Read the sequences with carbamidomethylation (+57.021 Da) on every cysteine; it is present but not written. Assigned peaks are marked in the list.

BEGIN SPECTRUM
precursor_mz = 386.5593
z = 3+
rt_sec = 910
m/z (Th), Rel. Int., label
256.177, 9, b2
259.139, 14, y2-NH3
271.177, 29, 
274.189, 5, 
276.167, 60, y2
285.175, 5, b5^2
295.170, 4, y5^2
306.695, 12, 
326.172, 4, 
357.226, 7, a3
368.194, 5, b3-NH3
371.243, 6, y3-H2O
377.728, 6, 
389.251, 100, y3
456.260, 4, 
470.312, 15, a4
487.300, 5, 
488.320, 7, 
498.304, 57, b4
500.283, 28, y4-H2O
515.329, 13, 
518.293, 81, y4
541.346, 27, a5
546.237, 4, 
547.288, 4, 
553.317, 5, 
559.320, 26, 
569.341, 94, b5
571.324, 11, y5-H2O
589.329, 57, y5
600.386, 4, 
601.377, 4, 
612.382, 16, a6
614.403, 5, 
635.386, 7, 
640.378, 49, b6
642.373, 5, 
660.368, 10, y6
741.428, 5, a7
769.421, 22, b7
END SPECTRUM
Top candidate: VRELAAEITR
Confidence: 0.99
Molecular formula: C49H88N16O16
Calculated monoisotopic mass: 1156.6564 Da
Bonds covered: 6 of 9
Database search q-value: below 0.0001
Protein match: Hypoxanthine phosphoribosyltransferase (hpt, Q1D299)
Residues: 21-30
Protein's organism: Myxococcus xanthus
Neutral mass: 1156.656 Da

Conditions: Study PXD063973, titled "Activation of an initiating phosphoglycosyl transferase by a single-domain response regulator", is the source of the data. The sample originates from Myxococcus xanthus DK 1622. Experimental condition: strain: DK1622 background; material: cells. The enzyme used for digestion was trypsin. The instrument in this experiment was Orbitrap Exploris 480; ions were fragmented by HCD.